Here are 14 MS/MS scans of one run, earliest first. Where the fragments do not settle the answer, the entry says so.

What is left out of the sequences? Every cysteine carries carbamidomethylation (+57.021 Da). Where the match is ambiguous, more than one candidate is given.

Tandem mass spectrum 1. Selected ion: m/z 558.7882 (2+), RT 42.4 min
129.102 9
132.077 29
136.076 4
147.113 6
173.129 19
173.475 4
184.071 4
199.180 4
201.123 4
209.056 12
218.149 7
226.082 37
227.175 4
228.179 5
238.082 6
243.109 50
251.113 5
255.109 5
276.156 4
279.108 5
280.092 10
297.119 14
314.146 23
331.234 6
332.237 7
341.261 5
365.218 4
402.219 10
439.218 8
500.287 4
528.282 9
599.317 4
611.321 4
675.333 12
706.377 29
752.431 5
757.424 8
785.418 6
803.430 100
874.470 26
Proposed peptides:
- NQAPPGLYT[+27.9949]K (confidence 90%)
PTMs: formylation on T9 | Formula: C50H77N13O16 | Cleavages seen: 6 of 9 | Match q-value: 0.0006 | Stretches of unproven order: N1-Q2, P5-L7
Interpreted peaks:
803.430 y(7)
243.109 b(2)
226.082 b(2)-NH3
706.377 y(6)
874.470 y(8)
314.146 b(3)
297.119 b(3)-NH3
402.219 y(7)++
528.282 int. PPGLY
129.102 y(1)-H2O
439.218 y(3)
785.418 y(7)-H2O
147.113 y(1)
136.076 Y immonium
276.156 y(2)
365.218 int. PPGL

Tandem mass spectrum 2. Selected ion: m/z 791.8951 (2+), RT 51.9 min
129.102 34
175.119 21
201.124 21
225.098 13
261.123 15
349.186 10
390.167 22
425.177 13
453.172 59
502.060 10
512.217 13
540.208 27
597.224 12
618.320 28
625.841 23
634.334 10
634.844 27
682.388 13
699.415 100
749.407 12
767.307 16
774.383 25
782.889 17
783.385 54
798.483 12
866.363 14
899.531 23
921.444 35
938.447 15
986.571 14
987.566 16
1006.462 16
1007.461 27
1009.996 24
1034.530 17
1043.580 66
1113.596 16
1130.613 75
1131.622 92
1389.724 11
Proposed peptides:
- [+27.9949]-GTEHSGSTVPSILNR (confidence 85%)
PTMs: formylation on the N-terminus | Formula: C65H107N21O25 | Cleavages seen: 8 of 14 | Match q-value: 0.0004 | Stretches of unproven order: G1-E3, P10-N14
Interpreted peaks:
699.415 y(6)
1131.622 y(11) iso1
1130.613 y(11)
1043.580 y(10)
453.172 b(4)
783.385 parent-NH3++
540.208 b(5)
899.531 y(8)
201.124 int. TV
175.119 y(1)
782.889 parent-H2O++
987.566 y(9) iso1
1113.596 y(11)-NH3
866.363 b(9)-H2O
986.571 y(9)
425.177 a(4)
225.098 int. HS
682.388 y(6)-NH3
597.224 b(6)
798.483 y(7)
634.334 y(12)++

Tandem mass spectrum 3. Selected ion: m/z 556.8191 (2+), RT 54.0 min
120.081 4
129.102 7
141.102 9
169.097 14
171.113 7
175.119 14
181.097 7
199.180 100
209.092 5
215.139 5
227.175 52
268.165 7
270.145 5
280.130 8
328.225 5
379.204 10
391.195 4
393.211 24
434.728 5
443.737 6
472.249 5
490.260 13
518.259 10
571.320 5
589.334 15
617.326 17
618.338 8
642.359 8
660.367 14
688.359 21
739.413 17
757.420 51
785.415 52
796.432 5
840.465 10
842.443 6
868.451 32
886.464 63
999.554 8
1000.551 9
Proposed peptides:
- LIT[+27.9949]PAVVSER (confidence 15%)
- LITPAVVS[+27.9949]ER (confidence 15%)
Interpreted peaks under the best match:
199.180 a(2)
886.464 y(8)
227.175 b(2)
757.420 y(7)
868.451 y(8)-H2O
739.413 y(7)-H2O
589.334 y(5)
169.097 int. PA
660.367 y(6)
175.119 y(1)
490.260 y(4)
1000.551 y(9) iso1
141.102 int. PA-CO
999.554 y(9)
642.359 y(6)-H2O
268.165 int. PAV
171.113 int. AV
443.737 y(8)++
571.320 y(5)-H2O
434.728 y(8)-H2O++
472.249 y(4)-H2O
328.225 a(3)
391.195 y(3)

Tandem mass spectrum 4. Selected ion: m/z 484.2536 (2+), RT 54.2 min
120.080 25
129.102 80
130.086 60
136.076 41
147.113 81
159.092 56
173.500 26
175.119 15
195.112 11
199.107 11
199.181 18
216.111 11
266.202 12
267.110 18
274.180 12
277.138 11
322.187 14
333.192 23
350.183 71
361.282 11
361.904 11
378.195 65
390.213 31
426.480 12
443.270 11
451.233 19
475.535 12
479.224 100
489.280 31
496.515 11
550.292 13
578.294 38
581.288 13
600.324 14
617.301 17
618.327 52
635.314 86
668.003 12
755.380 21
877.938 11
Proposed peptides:
- [+27.9949]-LAHEVGWK (confidence 90%)
PTMs: formylation on the N-terminus | Formula: C45H66N12O12 | Cleavages seen: 6 of 7 | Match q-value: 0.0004 | Stretches of unproven order: L1-A2
Interpreted peaks:
479.224 b(4)
635.314 b(6)
147.113 y(1)
129.102 y(1)-H2O
350.183 b(3)
378.195 y(6)++
130.086 y(1)-NH3
159.092 W immonium
618.327 y(5)
578.294 b(5)
390.213 y(3)
489.280 y(4)
333.192 y(2)
755.380 y(6)
451.233 a(4)
267.110 int. HE
617.301 b(6)-H2O
322.187 a(3)
195.112 b(2)-H2O

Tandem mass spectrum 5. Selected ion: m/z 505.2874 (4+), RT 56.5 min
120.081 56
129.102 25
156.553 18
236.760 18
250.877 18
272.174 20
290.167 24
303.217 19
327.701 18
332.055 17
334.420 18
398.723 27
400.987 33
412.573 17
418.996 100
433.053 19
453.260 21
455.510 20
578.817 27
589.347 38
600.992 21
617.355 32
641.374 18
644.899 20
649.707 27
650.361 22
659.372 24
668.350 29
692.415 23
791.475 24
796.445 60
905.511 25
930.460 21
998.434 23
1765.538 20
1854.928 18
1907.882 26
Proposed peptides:
- APIRPDIVNFVHT[+27.9949]NLRK (confidence 35%)
Interpreted peaks:
796.445 y(6)
120.081 F immonium
617.355 y(15)+++
398.723 y(6)++
578.817 y(9)++
649.707 y(16)+++
129.102 y(1)-H2O
659.372 y(5)
692.415 int. PIRPDI
650.361 b(6)
303.217 y(2)
641.374 y(5)-H2O

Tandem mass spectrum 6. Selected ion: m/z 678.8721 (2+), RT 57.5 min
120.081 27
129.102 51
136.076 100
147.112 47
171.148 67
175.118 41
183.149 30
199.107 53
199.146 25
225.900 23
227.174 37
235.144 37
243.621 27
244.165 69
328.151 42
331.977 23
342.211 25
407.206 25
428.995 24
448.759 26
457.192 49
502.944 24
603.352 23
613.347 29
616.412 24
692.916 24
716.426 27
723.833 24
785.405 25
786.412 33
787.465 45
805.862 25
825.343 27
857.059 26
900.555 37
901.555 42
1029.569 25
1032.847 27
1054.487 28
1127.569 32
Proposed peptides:
- [+27.9949]-VAEELALEQAKK (confidence 85%)
PTMs: formylation on the N-terminus | Formula: C59H101N15O21 | Cleavages seen: 7 of 11 | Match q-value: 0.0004 | Stretches of unproven order: V1-A2, E8-K11
Interpreted peaks:
199.107 b(2)
129.102 y(1)-H2O
457.192 b(4)
147.112 y(1)
787.465 y(7)
328.151 b(3)
901.555 y(8) iso1
900.555 y(8)
716.426 y(6)
603.352 y(5)

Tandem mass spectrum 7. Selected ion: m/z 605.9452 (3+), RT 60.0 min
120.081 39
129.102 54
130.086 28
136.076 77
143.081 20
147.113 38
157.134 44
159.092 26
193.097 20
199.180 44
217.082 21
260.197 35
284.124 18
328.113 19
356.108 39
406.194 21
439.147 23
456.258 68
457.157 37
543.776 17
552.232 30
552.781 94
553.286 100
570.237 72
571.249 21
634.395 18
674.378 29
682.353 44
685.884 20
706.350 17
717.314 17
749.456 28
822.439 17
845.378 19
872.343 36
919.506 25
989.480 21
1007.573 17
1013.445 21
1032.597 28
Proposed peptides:
- [+27.9949]-PDSWDKDVYPEPPSR (confidence 35%)
Interpreted peaks:
136.076 Y immonium
456.258 y(4)
682.353 y(6)
872.343 b(7)
159.092 W immonium
328.113 b(3)

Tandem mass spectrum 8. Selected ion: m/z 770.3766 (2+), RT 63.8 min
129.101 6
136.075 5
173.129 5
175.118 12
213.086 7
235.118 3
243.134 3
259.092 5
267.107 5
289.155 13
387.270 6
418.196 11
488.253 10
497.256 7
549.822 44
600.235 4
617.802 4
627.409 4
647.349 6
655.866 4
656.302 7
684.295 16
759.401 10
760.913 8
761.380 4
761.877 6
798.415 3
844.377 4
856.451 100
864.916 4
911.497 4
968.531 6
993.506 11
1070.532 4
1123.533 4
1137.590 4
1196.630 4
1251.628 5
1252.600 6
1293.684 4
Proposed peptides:
- [+27.9949]-FLEEHPGGEEVLR (confidence 85%)
PTMs: formylation on the N-terminus | Formula: C68H102N18O23 | Cleavages seen: 7 of 12 | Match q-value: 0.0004 | Stretches of unproven order: F1-L2, G7-E10, V11-L12
Interpreted peaks:
856.451 y(8)
684.295 b(5)
289.155 b(2)
175.118 y(1)
993.506 y(9)
418.196 b(3)
759.401 y(7)
488.253 y(9)-H2O++
656.302 a(5)
497.256 y(9)++
387.270 y(3)
259.092 int. EE
267.107 int. EH
235.118 int. HP
243.134 int. LE

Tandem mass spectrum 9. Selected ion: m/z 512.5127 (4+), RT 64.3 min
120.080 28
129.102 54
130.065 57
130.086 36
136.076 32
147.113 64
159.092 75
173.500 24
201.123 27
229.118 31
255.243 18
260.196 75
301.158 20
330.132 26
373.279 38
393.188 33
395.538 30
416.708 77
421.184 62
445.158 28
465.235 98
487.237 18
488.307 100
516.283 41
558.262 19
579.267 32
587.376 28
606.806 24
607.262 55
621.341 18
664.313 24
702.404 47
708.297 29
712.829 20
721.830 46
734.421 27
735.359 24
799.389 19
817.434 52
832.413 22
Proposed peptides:
- ETAHWKPPPWN[+0.9840]DVDILK (confidence 90%)
PTMs: deamidation on N11 | Formula: C96H139N23O27 | Cleavages seen: 7 of 16 | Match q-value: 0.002 | Stretches of unproven order: E1-W10
Interpreted peaks:
488.307 y(4)
465.235 b(8)-H2O++
416.708 b(7)-H2O++
159.092 W immonium
260.196 y(2)
147.113 y(1)
421.184 b(4)-H2O
607.262 b(5)-H2O
129.102 y(1)-H2O
817.434 y(7)
702.404 y(6)
721.830 b(12)-H2O++
373.279 y(3)
130.086 y(1)-NH3
229.118 int. DI
708.297 int. PPPWN[+0.9840]D
445.158 int. N[+0.9840]DVD
587.376 y(5)
201.123 int. DI-CO
330.132 int. N[+0.9840]DV
606.806 b(10)-H2O++
735.359 b(6)-H2O
664.313 b(11)-H2O++
832.413 b(7)-H2O

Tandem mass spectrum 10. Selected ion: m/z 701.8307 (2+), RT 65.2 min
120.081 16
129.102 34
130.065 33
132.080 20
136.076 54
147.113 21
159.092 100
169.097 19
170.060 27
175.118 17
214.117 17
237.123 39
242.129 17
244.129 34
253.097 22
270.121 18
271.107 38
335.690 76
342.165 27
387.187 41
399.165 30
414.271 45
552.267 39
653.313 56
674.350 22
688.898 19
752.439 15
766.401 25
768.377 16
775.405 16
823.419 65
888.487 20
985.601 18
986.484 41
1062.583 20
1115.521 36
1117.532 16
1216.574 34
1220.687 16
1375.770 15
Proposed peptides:
- WTEYGLTFT[+27.9949]EK (confidence 85%)
PTMs: formylation on T9 | Formula: C66H91N13O21 | Cleavages seen: 8 of 10 | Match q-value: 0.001 | Stretches of unproven order: F8-E10
Interpreted peaks:
159.092 W immonium
823.419 y(7)
653.313 y(5)
136.076 Y immonium
986.484 y(8)
387.187 y(3)-H2O
552.267 y(4)
1115.521 y(9)
129.102 y(1)-H2O
1216.574 y(10)
399.165 b(3)-H2O
766.401 y(6)
147.113 y(1)
270.121 b(2)-H2O
120.081 F immonium

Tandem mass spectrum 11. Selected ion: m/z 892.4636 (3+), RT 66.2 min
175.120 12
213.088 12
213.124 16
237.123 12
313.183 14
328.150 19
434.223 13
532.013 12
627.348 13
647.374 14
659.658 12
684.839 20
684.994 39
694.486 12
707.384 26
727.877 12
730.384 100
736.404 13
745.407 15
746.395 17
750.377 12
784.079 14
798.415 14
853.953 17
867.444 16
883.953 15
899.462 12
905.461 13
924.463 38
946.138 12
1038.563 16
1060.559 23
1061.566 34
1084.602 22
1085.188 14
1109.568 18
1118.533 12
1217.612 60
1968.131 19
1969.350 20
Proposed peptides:
- [+27.9949]-ALDLDPSKTNVSGGAIALGHPLGGSGSR (confidence 30%)
Interpreted peaks:
730.384 y(8)
924.463 y(10)
1060.559 y(23)++
328.150 b(3)
1109.568 y(24)-NH3++
853.953 y(19)++
213.124 b(2)
867.444 y(9)
627.348 int. PSKTNV
434.223 y(9)++
175.120 y(1)

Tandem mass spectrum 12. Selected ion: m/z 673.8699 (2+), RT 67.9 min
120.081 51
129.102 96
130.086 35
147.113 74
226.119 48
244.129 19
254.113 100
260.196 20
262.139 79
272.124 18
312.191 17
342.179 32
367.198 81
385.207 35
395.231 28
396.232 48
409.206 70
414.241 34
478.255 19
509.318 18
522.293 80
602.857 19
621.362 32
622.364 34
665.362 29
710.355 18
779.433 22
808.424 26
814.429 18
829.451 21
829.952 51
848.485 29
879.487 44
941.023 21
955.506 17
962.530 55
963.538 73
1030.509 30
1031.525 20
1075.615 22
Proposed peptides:
- [+27.9949]-DKLNNLVLFDK (confidence 85%)
PTMs: formylation on the N-terminus | Formula: C61H99N15O19 | Cleavages seen: 8 of 10 | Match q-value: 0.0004 | Stretches of unproven order: D1-K2, N5-L6
Interpreted peaks:
254.113 b(2)-H2O
129.102 y(1)-H2O
367.198 b(3)-H2O
522.293 y(4)
262.139 y(2)
147.113 y(1)
409.206 y(3)
962.530 y(8)
120.081 F immonium
385.207 b(3)
130.086 y(1)-NH3
342.179 int. LNN
621.362 y(5)
848.485 y(7)
665.362 parent-NH3++
808.424 b(7)-NH3
1075.615 y(9)
244.129 a(2)
272.124 b(2)

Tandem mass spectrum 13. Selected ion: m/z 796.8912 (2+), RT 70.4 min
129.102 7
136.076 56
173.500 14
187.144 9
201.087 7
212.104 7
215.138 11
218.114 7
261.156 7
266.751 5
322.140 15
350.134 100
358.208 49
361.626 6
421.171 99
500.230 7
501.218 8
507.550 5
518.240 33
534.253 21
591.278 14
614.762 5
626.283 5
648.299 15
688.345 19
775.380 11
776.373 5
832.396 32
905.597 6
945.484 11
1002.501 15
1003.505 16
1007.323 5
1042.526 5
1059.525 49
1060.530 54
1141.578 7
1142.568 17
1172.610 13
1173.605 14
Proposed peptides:
- [+27.9949]-SAYALGGLGSGICPNK (confidence 90%)
PTMs: formylation on the N-terminus | Formula: C68H109N19O23S | Cleavages seen: 11 of 15 | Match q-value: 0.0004 | Stretches of unproven order: S1-Y3, G11-I12, N15-K16
Interpreted peaks:
350.134 b(3)
421.171 b(4)
136.076 Y immonium
1060.530 y(11) iso1
1059.525 y(11)
358.208 y(3)
518.240 y(4)
832.396 y(8)
534.253 b(5)
688.345 y(6)
1003.505 y(10) iso1
1002.501 y(10)
648.299 b(7)
322.140 a(3)
1173.605 y(12) iso1
591.278 b(6)
1172.610 y(12)
775.380 y(7)
945.484 y(9)
261.156 y(2)
212.104 int. PN
500.230 y(4)-H2O
129.102 y(1)-H2O

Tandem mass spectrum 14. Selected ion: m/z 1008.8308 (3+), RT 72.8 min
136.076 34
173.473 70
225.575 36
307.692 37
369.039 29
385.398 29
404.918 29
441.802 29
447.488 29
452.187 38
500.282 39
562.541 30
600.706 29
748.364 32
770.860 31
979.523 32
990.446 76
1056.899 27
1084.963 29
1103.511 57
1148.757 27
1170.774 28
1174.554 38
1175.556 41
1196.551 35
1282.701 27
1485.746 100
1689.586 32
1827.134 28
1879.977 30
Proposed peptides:
- ADHQPLTEASYVNLPTIALCNTDS[+27.9949]PLR (confidence 35%)
Interpreted peaks:
1485.746 y(13)
990.446 y(8)
1103.511 y(9)
1175.556 y(10) iso1
500.282 y(4)
452.187 b(4)
1174.554 y(10)
136.076 Y immonium

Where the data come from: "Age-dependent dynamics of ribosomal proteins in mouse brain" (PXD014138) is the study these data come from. Origin (species): Mus musculus. Ribosome-enriched fractions briefly run into 1D SDS gel, reduced (DTT), alkylated (iodoacetamide), in-gel trypsin digested; nano-LC on 500 mm x 75 µm C18 column (Ultimate 3000) with Orbitrap Fusion, DDA and DIA acquisition. Experimental condition: strain: CD-1 IGS. Protease: trypsin. What were the spectra measured on? Orbitrap Fusion.